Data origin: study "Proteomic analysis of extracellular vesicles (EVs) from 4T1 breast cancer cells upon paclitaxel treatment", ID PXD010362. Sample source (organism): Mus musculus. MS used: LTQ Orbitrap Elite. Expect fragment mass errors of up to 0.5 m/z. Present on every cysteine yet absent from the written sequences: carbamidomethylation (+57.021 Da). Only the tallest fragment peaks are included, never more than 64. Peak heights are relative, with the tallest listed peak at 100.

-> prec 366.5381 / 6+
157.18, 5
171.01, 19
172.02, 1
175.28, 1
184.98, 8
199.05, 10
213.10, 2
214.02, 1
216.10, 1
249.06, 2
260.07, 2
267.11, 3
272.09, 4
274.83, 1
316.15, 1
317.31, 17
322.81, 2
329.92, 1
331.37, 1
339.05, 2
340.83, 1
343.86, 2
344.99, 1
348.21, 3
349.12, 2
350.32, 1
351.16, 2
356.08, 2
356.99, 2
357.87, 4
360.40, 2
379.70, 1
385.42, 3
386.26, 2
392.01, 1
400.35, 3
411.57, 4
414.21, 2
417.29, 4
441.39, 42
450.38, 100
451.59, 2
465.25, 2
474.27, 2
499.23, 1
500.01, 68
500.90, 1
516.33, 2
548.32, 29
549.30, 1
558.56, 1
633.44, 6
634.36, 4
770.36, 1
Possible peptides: not identified
Observed mass: 2193.185 Da